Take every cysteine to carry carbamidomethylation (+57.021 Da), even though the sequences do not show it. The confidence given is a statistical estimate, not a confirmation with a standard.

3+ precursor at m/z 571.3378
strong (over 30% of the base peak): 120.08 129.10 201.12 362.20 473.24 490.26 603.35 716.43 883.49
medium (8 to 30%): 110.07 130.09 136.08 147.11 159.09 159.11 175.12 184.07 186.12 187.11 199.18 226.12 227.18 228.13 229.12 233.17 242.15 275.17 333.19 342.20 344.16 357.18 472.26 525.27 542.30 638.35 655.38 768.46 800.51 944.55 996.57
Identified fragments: 603.35 is y6, 362.20 is y4, 129.10 is y1-H2O, 716.43 is y7, 883.49 is b8, 490.26 is y5, 473.24 is y5-NH3, 201.12 is y2-NH3, 655.38 is b6, 147.11 is y1, 199.18 is internal LI-CO, 229.12 is internal ID, 357.18 is internal LNE, 275.17 is y3, 472.26 is y5-H2O, 996.57 is b9, 542.30 is b5, 342.20 is internal LID, 186.12 is b2, 944.55 is y9, 227.18 is internal LI, 130.09 is y1-NH3, 228.13 is internal LN, 525.27 is b5-NH3, 638.35 is b6-NH3, 242.15 is internal IQ, 768.46 is b7, 344.16 is internal QSGA
Proposed peptide: GKLNELIDIIIQSGAK (near certain, 99%)
PTMs: none
Molecular formula: C76H134N20O24
Theoretical neutral mass: 1710.9880 Da
Bonds covered: 11 of 15
Species: Neurospora crassa

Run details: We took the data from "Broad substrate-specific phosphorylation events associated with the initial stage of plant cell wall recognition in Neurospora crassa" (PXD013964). Source species: Neurospora crassa. Conditions of this sample: strain: FGSC 2489; genotype: wild type; medium: Vogel's salts, pre-grown on 2% sucrose; treatment: cellobiose; dose: 0.5%; time: 2 minute. Digest: trypsin. The experiment used Q Exactive as its mass spectrometer.